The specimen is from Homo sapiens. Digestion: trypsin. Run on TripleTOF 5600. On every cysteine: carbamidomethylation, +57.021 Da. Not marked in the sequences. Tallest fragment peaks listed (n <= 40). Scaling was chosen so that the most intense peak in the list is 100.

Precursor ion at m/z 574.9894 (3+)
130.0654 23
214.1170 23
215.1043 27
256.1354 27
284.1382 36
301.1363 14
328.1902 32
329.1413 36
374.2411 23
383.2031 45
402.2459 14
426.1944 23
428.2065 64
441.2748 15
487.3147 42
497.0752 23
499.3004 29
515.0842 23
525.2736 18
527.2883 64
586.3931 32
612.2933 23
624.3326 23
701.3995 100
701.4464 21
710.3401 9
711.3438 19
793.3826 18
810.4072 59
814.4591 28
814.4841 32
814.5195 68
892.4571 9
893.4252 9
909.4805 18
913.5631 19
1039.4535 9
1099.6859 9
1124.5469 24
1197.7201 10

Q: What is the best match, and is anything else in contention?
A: VNDVVPWVLDVILNK 99%

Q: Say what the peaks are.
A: b2 at 214.1170; PW internal at 284.1382; b3 at 329.1413; y3 at 374.2411; VPW internal at 383.2031; b4 at 428.2065; y4 at 487.3147; b5 at 527.2883; y5 at 586.3931; b6 at 624.3326; b7-NH3 at 793.3826; b7 at 810.4072; y7 at 814.5195; b8-NH3 at 892.4571; b8 at 909.4805; y8 at 913.5631

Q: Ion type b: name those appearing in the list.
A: b2, b3, b4, b5, b6, b7 and b8.